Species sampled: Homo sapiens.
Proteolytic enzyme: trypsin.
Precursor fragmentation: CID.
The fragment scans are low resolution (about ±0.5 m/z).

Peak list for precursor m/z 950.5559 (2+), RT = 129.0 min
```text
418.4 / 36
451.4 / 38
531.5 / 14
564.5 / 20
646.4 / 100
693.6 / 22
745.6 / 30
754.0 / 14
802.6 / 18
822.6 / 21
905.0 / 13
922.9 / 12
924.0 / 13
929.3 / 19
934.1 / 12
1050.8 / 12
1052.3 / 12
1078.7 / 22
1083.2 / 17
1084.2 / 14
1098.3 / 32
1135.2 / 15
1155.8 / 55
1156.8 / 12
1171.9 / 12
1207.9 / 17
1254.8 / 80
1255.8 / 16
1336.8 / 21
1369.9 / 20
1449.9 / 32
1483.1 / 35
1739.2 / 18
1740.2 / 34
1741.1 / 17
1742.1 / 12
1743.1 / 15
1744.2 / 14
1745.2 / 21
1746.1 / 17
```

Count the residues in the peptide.
It has 11 residues.

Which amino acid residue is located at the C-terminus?
K = lysine.

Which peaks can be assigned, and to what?
y1 451.4
y2 564.5
y3 693.6
y4 822.6
y7 1155.8
y8 1254.8
y9 1369.9
y10 1483.1
b1 418.4
b2 531.5
b3 646.4
b4 745.6
b5 802.6
b7 1078.7
b8 1207.9
b9 1336.8
b10 1449.9
y7 M+1 1156.8
y8 M+1 1255.8

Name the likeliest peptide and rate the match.
(tmtpro)-ILDVGFEEELK(tmtpro) - firm

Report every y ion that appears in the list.
y1, y2, y3, y4, y7, y8, y9 and y10.

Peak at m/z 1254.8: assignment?
Ion y8 is the peak at m/z 1254.8: the last 8 residues (VGFEEELK), charge 1+.